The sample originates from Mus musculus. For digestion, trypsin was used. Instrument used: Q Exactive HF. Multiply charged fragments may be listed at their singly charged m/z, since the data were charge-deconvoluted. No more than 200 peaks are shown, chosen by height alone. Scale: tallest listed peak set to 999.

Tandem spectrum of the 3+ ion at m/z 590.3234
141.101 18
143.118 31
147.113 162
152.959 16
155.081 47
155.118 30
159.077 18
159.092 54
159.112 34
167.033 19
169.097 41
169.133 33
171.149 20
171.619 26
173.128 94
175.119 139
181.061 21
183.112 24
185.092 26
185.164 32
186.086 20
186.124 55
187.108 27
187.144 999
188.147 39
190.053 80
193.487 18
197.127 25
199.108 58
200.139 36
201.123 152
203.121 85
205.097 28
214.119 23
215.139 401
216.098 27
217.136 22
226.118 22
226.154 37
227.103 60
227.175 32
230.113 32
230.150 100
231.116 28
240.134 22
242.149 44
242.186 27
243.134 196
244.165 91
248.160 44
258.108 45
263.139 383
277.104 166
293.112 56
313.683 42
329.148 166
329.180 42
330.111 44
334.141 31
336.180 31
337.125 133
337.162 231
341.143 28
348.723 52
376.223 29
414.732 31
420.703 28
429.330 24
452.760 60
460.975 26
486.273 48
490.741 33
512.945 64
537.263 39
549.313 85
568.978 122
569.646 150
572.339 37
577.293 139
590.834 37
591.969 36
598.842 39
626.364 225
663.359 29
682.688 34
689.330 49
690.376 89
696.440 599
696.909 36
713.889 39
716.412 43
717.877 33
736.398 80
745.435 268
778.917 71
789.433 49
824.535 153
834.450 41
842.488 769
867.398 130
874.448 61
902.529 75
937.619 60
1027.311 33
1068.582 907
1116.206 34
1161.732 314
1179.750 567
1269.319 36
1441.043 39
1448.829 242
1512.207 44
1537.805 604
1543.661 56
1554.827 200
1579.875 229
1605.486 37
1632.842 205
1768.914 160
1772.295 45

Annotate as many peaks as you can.
y1 175.12
a2 187.14
a2 13C 188.15
b2-H2O 197.13
b2 215.14
y8 2+ 486.27
y4 549.31
y10 2+ 598.84
y12 2+ 713.89
y6 745.44
y7 842.49
y9 1068.58
y13-NH3 1537.81
y13 1554.83

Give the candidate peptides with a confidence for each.
TLQETKPEPPVNFLR
ID confidence: 0.99

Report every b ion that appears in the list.
b2.

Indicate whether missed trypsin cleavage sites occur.
None present.

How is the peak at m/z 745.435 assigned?
The ion y6 accounts for m/z 745.435: the last 6 residues (PVNFLR), charge 1+.

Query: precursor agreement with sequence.
A theoretical m/z of 590.3246 puts the error at -2.0 ppm.